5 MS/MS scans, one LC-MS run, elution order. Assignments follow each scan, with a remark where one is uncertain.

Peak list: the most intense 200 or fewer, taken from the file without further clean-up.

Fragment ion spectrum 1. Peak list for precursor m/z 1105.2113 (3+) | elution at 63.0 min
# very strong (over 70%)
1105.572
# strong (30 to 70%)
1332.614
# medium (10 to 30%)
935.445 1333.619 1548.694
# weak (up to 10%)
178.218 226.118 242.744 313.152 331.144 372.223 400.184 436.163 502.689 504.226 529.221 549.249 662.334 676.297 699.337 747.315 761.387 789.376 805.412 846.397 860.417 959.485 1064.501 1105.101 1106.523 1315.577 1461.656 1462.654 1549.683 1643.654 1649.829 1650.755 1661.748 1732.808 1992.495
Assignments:
400.184 y(6) 2+
761.387 y(13) 2+
935.445 y(16) 2+ +QGY
331.144 b(3) +GIC(cam)
846.397 b(8)
ID: GIC(cam)SSDILVQDRVQGYFASFAKAYETVC(cam)K at M+1 (prob. 60%)
Precursor neutral mass: 3312.612 Da (M+1 peak)

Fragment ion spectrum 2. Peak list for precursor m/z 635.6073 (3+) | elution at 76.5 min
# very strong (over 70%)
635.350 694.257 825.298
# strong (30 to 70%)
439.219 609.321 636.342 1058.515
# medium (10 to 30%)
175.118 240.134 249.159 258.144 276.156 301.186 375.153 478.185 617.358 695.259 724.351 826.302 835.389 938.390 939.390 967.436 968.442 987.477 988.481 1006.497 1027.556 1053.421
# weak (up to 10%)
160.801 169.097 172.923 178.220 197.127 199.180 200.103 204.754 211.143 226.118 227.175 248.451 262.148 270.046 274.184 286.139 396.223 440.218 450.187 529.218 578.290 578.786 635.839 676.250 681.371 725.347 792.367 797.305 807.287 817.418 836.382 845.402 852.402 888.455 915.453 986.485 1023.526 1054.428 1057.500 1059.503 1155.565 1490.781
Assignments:
276.156 y(2) +EK
439.219 y(3) +Y
609.321 y(5) +GL
724.351 y(6) +D
852.402 y(7) +Q
967.436 y(8) +D
478.185 b(4)
694.257 b(6) +TD
825.298 b(7) +M
938.390 b(8) +I
258.144 y(2)-H2O
835.389 y(7)-NH3
676.250 b(6)-H2O
807.287 b(7)-H2O
450.187 a(4)
797.305 a(7)
286.139 int DGL
440.218 y(3) 13C
695.259 b(6) 13C
826.302 b(7) 13C
939.390 b(8) 13C
968.442 y(8) 13C
ID: WN(-nh3)GHTDMIDQDGLYEK (prob. 65%)
Precursor neutral mass: 1903.800 Da

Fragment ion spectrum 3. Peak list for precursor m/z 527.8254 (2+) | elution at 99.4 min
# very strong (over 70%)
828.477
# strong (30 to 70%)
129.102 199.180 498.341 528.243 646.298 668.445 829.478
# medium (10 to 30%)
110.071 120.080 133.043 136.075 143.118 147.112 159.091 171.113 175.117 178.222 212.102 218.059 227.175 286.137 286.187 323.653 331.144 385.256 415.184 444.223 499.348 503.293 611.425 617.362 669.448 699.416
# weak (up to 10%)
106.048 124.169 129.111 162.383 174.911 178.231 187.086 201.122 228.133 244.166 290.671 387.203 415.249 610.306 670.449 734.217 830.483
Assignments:
286.187 y(2) +PR(me)
385.256 y(3) +V
498.341 y(4) +L
611.425 y(5) +L
668.445 y(6) +G
828.477 y(7) +C(cam)
227.175 b(2) +LL
387.203 b(3) +C(cam)
444.223 b(4) +G
199.180 a(2)
143.118 int GL-CO
171.113 int GL
218.059 int C(cam)G
331.144 int LC(cam)G
133.043 Imm-C(cam)
499.348 y(4) 13C
669.448 y(6) 13C
670.449 y(6) 13C2
829.478 y(7) 13C
830.483 y(7) 13C2
ID: LLC(cam)GLLVPR(me) (prob. 75%)
Precursor neutral mass: 1053.636 Da

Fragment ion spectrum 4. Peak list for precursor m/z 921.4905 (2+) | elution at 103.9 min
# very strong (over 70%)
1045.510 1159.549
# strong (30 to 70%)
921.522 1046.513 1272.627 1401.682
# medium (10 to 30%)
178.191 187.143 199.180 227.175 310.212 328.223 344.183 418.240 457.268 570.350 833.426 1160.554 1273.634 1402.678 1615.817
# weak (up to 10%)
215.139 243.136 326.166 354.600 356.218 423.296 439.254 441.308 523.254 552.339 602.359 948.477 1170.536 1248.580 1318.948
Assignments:
418.240 y(3) +TQR(me)
602.359 y(5) +AI
833.426 y(7) +C(cam)A
1045.510 y(9) +PD
523.254 y(9) 2+
1159.549 y(10) +N
1272.627 y(11) +I
1401.682 y(12) +E
1615.817 y(14) +TI
227.175 b(2) +LI
328.223 b(3) +T
441.308 b(4) +I
570.350 b(5) +E
310.212 b(3)-H2O
423.296 b(4)-H2O
552.339 b(5)-H2O
199.180 a(2)
187.143 int IT-CO
215.139 int IT
243.136 int IE
344.183 int TIE
356.218 int IEI
457.268 int ITIE
1046.513 y(9) 13C
1160.554 y(10) 13C
1273.634 y(11) 13C
1402.678 y(12) 13C
ID: LITIEINPDC(cam)AAITQR(me) (prob. 85%)
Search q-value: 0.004; Precursor neutral mass: 1840.966 Da

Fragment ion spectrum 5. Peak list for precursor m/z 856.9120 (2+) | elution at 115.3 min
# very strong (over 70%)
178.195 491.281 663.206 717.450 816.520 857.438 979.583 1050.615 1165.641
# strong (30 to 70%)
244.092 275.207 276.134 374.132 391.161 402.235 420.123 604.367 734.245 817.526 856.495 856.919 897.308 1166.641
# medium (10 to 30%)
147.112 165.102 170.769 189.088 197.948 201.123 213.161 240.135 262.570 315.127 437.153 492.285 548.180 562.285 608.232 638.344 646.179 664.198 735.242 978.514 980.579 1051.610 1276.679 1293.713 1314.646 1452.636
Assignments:
147.112 y(1) +K
275.207 y(2) +K
491.281 y(4) +SE
604.367 y(5) +L
717.450 y(6) +L
816.520 y(7) +V
979.583 y(8) +Y
1050.615 y(9) +A
1165.641 y(10) +D
1293.713 y(11) +Q
420.123 b(3) +C(pyrocam)EF
548.180 b(4) +Q
663.206 b(5) +D
734.245 b(6) +A
897.308 b(7) +Y
1276.679 y(11)-NH3
638.344 y(11)-H2O 2+
646.179 b(5)-NH3
856.919 precursor 2+
201.123 int LS
213.161 int VL
244.092 int QD
276.134 int FQ
315.127 int QDA
391.161 int FQD
492.285 y(4) 13C
735.242 b(6) 13C
817.526 y(7) 13C
980.579 y(8) 13C
1051.610 y(9) 13C
1166.641 y(10) 13C
ID: C(pyrocam)EFQDAYVLLSEKK (prob. 70%)
Precursor neutral mass: 1711.809 Da

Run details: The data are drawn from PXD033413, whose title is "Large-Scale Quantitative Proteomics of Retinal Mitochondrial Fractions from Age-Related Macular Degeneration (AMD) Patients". The biological source of the sample is Homo sapiens. Experimental condition: material: retinal pigment epithelium, organelle-enriched fraction; clinical group: no AMD (Minnesota Grading System stage 1). The enzyme used for digestion was trypsin. MS used: Orbitrap Fusion Lumos.